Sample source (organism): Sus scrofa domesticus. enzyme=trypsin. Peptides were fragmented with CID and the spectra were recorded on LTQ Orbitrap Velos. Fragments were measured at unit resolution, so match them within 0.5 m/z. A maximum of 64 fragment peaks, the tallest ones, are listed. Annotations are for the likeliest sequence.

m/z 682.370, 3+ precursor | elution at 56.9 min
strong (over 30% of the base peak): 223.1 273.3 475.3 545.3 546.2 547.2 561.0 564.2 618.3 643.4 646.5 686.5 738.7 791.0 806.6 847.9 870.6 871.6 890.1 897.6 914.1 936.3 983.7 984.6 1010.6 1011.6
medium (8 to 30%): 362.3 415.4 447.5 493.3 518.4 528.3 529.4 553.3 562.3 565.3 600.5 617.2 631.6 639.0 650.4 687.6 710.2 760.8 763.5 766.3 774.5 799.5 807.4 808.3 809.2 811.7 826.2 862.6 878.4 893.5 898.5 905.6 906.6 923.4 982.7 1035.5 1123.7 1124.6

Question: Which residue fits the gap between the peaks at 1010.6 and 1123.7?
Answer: A residue mass of 113.1, that of leucine or isoleucine (L/I), matches the observed gap of 113.1.

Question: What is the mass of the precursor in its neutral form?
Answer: In daltons, 2044.088, from (m/z − 1.00728) × 3.

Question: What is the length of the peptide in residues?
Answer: 18 residues in total.

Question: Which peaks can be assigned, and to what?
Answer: 1010.6: b10, 273.3: y4++, 897.6: b9, 936.3: b17++, 223.1: a2, 545.3: y4, 738.7: y14++, 1011.6: b10 isotope, 518.4: y8++, 528.3: y4-NH3, 905.6: y7-NH3, 710.2: y13++, 1123.7: b11, 415.4: y3-NH3, 898.5: b9 isotope, 639.0: y11++, 1035.5: y8, 1124.6: b11 isotope, 553.3: b4-NH3 or b11-H2O++

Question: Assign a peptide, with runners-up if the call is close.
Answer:
1. SYYRGAAGALLVYDITRR (confident)

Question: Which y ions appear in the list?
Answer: y4, y8, y11, y13 and y14.

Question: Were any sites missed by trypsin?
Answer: The peptide has 2, after R4 and R17.

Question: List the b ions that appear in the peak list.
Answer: b9, b10, b11 and b17.

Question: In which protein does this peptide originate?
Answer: RAB2A, member RAS oncogene family (RAB2A, A0A0B8RSC2), residues 74 to 91.